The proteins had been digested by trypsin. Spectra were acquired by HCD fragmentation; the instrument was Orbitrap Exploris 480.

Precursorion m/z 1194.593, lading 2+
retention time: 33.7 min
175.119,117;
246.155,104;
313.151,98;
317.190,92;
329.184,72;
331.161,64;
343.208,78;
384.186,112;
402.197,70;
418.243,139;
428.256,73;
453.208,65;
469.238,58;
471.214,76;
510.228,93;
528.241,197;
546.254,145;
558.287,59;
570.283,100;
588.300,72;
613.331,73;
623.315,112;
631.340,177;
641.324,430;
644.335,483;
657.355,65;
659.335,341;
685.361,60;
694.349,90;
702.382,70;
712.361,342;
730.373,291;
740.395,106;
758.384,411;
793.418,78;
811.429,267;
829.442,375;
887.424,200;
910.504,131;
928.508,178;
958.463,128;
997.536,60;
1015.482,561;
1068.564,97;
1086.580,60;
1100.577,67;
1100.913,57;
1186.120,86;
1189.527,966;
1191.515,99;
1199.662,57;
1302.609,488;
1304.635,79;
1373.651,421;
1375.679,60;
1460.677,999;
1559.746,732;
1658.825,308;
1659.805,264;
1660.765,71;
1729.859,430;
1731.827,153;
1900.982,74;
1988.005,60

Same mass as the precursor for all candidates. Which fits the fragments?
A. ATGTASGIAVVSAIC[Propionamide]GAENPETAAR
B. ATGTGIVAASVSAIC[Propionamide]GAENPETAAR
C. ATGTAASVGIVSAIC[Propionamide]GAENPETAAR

Select A (ATGTASGIAVVSAIC[Propionamide]GAENPETAAR). The b and y ions that match come to 25 for A, 19 for B and 22 for C.

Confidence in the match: 0.90
Fragment assignments:
1460.677: y14
1189.527: y11
1559.746: y15
1015.482: y10
1302.609: y12
644.335: y6
1729.859: y17
641.324: b8-H2O
1373.651: y13
758.384: y7
829.442: b10
712.361: b9-H2O
659.335: b8
1658.825: y16
730.373: b9
811.429: b10-H2O
887.424: y8
528.241: b7-H2O
928.508: b11
631.340: a8
546.254: b7
418.243: y4
910.504: b11-H2O
958.463: y9
175.119: y1
384.186: b5-H2O
246.155: y2
313.151: b4-H2O
1068.564: b13-H2O
317.190: y3
471.214: b6-H2O
329.184: int ASGI
702.382: a9
402.197: b5
331.161: b4
997.536: b12-H2O
1086.580: b13
1199.662: b14